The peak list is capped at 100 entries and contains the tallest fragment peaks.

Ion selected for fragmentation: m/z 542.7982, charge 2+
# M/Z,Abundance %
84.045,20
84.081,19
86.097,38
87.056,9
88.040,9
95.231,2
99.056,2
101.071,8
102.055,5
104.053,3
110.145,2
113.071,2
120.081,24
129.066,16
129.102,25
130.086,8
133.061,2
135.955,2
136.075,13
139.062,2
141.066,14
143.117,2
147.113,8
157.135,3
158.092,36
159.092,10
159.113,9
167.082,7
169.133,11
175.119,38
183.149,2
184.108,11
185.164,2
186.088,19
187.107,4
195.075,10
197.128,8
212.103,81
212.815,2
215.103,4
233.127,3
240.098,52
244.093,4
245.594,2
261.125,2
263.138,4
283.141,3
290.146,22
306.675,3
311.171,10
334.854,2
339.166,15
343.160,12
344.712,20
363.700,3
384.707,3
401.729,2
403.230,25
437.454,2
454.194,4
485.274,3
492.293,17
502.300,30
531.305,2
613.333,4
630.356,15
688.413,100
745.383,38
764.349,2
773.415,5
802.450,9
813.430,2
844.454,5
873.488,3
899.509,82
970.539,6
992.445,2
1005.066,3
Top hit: NAPNPVGFLR
Match confidence: firm
Modified residues: none
Calculated mass: 1083.5825 Da
Backbone bonds with an ion: 6 of 9
Source protein: Aldehyde oxidase/xanthine dehydrogenase second molybdopterin binding domain-containing protein (NEMVEDRAFT_v1g72086, A7SYC2)
Location: 143-152
Species: Nematostella vectensis
Measured neutral mass: 1083.582 Da
Ion assignments: 175.119 = y1; 492.293 = y4; 688.413 = y6; 344.712 = y6^2; 802.450 = y7; 401.729 = y7^2; 899.509 = y8; 970.539 = y9; 186.088 = b2; 283.141 = b3; 87.056 = a1; 158.092 = a2; 311.171 = NPV internal; 86.097 = immonium L/I; 120.081 = immonium F

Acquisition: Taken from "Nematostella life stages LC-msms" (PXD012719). The sample under study is from Nematostella vectensis. enzyme=trypsin. MS/MS acquired on Q Exactive. Charge deconvolution was applied to those fragments whose charge was readable.